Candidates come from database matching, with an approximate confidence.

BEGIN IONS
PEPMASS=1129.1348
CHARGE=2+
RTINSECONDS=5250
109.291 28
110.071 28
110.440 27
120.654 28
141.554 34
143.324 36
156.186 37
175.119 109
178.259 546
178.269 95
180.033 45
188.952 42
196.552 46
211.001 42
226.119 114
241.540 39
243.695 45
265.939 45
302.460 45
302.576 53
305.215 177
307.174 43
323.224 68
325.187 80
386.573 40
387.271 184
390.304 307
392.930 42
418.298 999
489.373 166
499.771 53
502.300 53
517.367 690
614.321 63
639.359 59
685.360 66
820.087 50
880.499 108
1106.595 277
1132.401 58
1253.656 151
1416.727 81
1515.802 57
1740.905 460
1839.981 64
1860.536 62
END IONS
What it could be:
1. (tmtpro)-LVPQVYFPEQIHDVIR (confidence 99%)
Precursor mass error: -1.8 ppm
Intensity explained: 70%
Bonds covered: 11 of 15
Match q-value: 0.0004
Source protein: Neutral cholesterol ester hydrolase 1 (Nceh1, Q8BLF1)
Location: 149-164
Organism: Mus musculus
Measured neutral mass: 2256.255 Da
Assignments: y1 (175.119) | y3 (387.271) | y4 (502.300) | y5 (639.359) | y7 (880.499) | y9 (1106.595) | y10 (1253.656) | y11 (1416.727) | y12 (1515.802) | y14 (1740.905) | y15 (1839.981) | b1 (418.298) | b2 (517.367) | a1 (390.304) | a2 (489.373) | int PQ (226.119) | int VPQ (325.187) | imm. H (110.071) | intact tag (305.215)

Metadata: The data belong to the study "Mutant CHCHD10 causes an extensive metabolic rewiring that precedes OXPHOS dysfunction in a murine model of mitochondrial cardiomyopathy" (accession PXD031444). Source organism: Mus musculus. Experimental condition: material: heart. The enzyme used for digestion was trypsin. Fragmentation was carried out by HCD, with Orbitrap Fusion Lumos as the instrument.